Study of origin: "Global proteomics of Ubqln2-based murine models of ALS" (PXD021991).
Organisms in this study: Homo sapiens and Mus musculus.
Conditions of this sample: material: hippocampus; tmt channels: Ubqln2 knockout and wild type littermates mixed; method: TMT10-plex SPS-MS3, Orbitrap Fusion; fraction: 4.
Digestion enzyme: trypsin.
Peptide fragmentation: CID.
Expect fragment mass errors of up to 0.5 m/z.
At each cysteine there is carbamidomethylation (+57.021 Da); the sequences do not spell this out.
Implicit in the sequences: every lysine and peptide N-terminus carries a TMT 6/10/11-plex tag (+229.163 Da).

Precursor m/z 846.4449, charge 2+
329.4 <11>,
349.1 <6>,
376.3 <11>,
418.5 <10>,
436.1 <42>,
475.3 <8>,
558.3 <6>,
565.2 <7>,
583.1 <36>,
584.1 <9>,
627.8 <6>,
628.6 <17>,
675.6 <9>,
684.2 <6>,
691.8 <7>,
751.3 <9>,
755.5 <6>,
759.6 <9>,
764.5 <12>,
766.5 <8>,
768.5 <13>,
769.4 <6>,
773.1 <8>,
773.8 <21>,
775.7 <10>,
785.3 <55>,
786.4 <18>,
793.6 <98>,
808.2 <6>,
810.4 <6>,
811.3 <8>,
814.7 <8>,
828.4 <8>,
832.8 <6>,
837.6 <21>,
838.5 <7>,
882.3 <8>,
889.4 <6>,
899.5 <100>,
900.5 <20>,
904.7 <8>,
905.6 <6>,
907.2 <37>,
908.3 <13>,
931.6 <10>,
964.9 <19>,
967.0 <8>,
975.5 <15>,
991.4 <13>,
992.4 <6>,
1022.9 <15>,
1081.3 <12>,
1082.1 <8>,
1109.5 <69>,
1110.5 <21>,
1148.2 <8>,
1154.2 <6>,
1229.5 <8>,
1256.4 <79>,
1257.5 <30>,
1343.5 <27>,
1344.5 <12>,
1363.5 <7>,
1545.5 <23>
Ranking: {"VTQQVNPIFSNSQ[+0.9840]": "55%", "VTQQVNPIFSN[+0.9840]SQ": "40%"}
The site of the modification is ambiguous.
Protein match: GMP reductase 2 (Gmpr2, Q99L27)
Location: 336-348
Organism: Mus musculus
Identified fragments (first sequence):
y_3: 349.1
y_4: 436.1
b_3: 558.3
y_5-18: 565.2
y_5: 583.1
y_5 M+1: 584.1
b_5-17: 768.5
b_5-17 M+1: 769.4
b_5: 785.3
b_5 M+1: 786.4
y_7: 793.6
precursor-18^2: 837.6
b_6-17: 882.3
y_8-18: 889.4
b_6: 899.5
b_6 M+1: 900.5
y_8: 907.2
y_8 M+1: 908.3
b_8: 1109.5
b_8 M+1: 1110.5
b_9: 1256.4
b_9 M+1: 1257.5
b_10: 1343.5
b_10 M+1: 1344.5
y_12: 1363.5